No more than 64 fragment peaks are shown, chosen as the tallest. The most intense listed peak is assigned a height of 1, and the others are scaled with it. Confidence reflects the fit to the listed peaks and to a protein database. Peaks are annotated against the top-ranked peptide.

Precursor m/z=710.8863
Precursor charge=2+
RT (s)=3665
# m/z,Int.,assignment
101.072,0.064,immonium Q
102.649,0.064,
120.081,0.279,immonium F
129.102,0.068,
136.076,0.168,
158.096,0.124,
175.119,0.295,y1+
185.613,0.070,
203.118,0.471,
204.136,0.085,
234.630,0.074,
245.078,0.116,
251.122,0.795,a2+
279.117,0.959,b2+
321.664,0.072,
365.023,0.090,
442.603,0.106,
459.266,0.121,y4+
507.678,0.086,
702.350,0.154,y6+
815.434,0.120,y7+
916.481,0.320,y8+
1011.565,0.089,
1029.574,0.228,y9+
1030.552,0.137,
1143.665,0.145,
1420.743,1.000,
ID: FMILTIQDNVAR
Confidence: confident
Mods: none; Formula: C63H105N17O18S; Calculated monoisotopic mass: 1419.7544 Da; Mass error: +2.6 ppm; Intensity explained: 53%; Protein: Cyclic nucleotide-binding domain-containing protein (HMPREF9195_00482, A0AA87NSR7); Location: 121-132; Stretches of unproven order: F1-M2, Q7-D8, N9-A11

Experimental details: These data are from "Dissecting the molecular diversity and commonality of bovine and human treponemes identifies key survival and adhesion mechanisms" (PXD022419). Sample conditions: material: cell pellet. Digestion of the proteins employed trypsin. Instrument = Q Exactive.